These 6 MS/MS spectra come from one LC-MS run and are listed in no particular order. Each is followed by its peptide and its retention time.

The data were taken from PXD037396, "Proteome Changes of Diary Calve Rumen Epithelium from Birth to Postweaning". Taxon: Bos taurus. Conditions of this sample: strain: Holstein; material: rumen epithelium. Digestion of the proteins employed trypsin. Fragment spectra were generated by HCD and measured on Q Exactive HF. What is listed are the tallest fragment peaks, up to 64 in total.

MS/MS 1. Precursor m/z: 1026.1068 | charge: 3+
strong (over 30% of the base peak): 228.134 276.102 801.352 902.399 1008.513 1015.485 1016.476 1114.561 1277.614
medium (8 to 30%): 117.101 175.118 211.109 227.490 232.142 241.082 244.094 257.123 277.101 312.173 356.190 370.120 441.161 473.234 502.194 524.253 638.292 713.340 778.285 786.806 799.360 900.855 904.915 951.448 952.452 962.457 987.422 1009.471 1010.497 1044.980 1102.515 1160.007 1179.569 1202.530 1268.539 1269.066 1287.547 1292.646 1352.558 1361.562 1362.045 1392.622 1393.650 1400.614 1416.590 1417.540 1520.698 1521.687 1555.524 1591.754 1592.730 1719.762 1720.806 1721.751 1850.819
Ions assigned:
- 175.118: y1
- 232.142: y2
- 524.253: y4
- 638.292: y5
- 801.352: y6
- 902.399: y7
- 1015.485: y8
- 1114.561: y9
- 1277.614: y10
- 1392.622: y11
- 1520.698: y12
- 1591.754: y13
- 1850.819: y15
- 1044.980: y17²⁺
- 228.134: b2
- 356.190: b3
- 1352.558: y22-NH3²⁺
- 1416.590: y23-NH3²⁺
- 211.109: b2-NH3
- 1268.539: b21-NH3²⁺
- 244.094: int DQ
- 257.123: int QQ
Possible sequences:
#1 VQQC(cam)DQDNTHMQAQDYVLTYNYEGR, probability 99%
Elution time: 37.1 minutes

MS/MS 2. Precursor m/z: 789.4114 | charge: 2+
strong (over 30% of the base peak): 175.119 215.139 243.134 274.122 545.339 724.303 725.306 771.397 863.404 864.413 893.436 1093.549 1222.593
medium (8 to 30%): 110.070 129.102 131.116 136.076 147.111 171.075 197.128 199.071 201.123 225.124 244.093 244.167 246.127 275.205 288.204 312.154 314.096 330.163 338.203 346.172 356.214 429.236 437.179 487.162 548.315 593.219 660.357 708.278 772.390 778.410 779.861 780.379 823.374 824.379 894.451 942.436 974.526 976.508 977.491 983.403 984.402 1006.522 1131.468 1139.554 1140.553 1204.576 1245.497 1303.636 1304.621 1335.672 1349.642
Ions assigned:
- 147.111: y1
- 275.205: y2
- 548.315: y4
- 778.410: y6
- 893.436: y7
- 1006.522: y8
- 1093.549: y9
- 1222.593: y10
- 1335.672: y11
- 243.134: b2
- 356.214: b3
- 129.102: y1-H2O
- 1204.576: y10-H2O
- 225.124: b2-H2O
- 338.203: b3-H2O
- 215.139: a2
- 312.154: int LES-H2O
- 330.163: int LES
Possible sequences:
#1 ELLESLDTEC(cam)IKK, probability 99%
Likely interfering peptide: DSENFC(cam)VPC(cam)YER, 2+, precursor 788.31. Ions: y1 175.119, b5 593.219, y5 724.303, y6 823.374, y7 983.403
Elution time: 33.3 minutes

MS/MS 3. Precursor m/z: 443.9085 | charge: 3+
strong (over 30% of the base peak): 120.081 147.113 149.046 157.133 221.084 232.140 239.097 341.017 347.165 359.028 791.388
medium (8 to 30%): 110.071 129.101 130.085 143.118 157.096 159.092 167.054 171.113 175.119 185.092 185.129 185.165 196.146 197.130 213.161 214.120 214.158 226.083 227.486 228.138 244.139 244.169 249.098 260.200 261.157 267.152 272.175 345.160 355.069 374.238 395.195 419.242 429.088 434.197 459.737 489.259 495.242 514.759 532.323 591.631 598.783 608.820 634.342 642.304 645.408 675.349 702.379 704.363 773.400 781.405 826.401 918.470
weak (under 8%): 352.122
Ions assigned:
- 147.113: y1
- 260.200: y2
- 634.342: y5
- 781.405: y6
- 918.470: y7
- 459.737: y7²⁺
- 608.820: y10²⁺
- 185.129: b2
- 129.101: y1-H2O
- 130.085: y1-NH3
- 157.133: a2
- 110.071: H immonium
- 120.081: F immonium
- 159.092: W immonium
Possible sequences:
#1 IAVQHFWGMLK, probability 99%
Elution time: 46.1 minutes

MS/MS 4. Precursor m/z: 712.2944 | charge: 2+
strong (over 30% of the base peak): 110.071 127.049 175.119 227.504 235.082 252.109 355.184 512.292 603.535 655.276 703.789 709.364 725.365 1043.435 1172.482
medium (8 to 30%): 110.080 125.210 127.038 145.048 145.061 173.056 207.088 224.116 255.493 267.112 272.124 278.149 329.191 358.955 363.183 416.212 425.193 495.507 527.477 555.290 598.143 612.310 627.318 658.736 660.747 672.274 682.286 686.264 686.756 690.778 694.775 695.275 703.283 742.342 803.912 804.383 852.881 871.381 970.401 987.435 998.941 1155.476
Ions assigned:
- 175.119: y1
- 512.292: y4
- 627.318: y5
- 742.342: y6
- 871.381: y7
- 1043.435: y9
- 1172.482: y10
- 655.276: y11²⁺
- 252.109: b2
- 1155.476: y10-NH3
- 235.082: b2-NH3
- 224.116: a2
- 703.283: prec-H2O²⁺
- 703.789: prec-NH3²⁺
- 145.061: int GD-CO
- 173.056: int GD
- 110.071: H immonium
Possible sequences:
#1 NHEGDEDDSHIR, probability 99%
Elution time: 7.4 minutes

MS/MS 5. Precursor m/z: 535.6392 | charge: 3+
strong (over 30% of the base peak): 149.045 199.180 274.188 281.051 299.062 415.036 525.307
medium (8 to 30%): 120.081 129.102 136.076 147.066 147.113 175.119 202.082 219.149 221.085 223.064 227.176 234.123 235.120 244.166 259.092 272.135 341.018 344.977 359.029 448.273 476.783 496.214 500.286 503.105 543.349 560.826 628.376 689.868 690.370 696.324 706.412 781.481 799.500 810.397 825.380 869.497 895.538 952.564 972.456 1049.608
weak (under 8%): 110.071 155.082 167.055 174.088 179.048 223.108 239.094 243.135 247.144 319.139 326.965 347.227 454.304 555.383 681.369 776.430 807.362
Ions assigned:
- 175.119: y1
- 274.188: y2
- 500.286: y4
- 628.376: y5
- 895.538: y8
- 448.273: y8²⁺
- 952.564: y9
- 476.783: y9²⁺
- 1049.608: y10
- 525.307: y10²⁺
- 560.826: y11²⁺
- 689.868: y13²⁺
- 227.176: b2
- 681.369: y13-NH3²⁺
- 199.180: a2
- 690.370: y13²⁺ M+1
Possible sequences:
#1 IIEEAPGPGIKPEVR, probability 99%
Likely interfering peptide: GGSYYPVTVK, 2+, precursor 535.78. Ions: y1 147.113, b3 202.082, y3 347.227, y5 543.349, y6 706.412, b8 825.380
Elution time: 24.3 minutes

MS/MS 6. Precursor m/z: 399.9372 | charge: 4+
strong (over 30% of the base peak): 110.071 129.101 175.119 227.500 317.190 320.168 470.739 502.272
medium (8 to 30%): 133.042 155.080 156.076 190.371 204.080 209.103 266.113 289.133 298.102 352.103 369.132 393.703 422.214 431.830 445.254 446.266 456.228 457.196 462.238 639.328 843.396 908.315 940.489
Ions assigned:
- 175.119: y1
- 317.190: y3
- 445.254: y4
- 502.272: y5
- 639.328: y6
- 320.168: y6²⁺
- 393.703: y7²⁺
- 422.214: y8²⁺
- 470.739: y9²⁺
- 369.132: b3
- 133.042: a1
- 204.080: a2
- 155.080: int PG
- 209.103: int AH
- 289.133: int C(cam)K
- 110.071: H immonium
Possible sequences:
#1 C(cam)AHC(cam)KPGFHGQAAR, probability 99%
Elution time: 7.3 minutes